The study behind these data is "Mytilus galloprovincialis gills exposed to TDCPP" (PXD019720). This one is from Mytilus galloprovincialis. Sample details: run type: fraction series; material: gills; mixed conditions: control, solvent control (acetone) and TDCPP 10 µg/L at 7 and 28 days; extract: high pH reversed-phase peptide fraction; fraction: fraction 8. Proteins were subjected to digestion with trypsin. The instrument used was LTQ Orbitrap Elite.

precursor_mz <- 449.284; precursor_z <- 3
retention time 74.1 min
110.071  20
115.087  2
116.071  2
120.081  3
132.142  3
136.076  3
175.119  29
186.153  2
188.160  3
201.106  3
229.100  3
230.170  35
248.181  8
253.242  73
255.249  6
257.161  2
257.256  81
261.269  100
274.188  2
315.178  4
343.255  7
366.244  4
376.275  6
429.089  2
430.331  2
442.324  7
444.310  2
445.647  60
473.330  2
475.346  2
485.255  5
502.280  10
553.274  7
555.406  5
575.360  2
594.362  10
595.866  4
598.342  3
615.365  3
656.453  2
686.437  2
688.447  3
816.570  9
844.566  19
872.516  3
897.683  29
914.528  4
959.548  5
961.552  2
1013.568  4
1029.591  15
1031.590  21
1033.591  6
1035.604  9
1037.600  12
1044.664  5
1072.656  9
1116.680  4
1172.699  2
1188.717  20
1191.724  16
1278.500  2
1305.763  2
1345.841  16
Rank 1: (tmt)-SGK(tmt)LPMVR
Match confidence: strong
Other possibilities: none
Modifications: a TMT 6/10/11-plex tag on the N-terminus and a TMT 6/10/11-plex tag on K3
Explained intensity: 20%
Cleavages seen: 4 of 7
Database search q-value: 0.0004
Protein's organism: Mytilus galloprovincialis
Precursor neutral mass: 1344.830 Da
Fragment matches:
ion	m/z
y1+	175.12
cleaved tag	230.17
y2-NH3+	257.16
y2+	274.19
b3++	366.24
y4-NH3+	485.26
y4+	502.28
y5-NH3+	598.34
y5+	615.37
a4+	816.57
b4+	844.57
a6+	1044.66
b6+	1072.66
p+	1345.84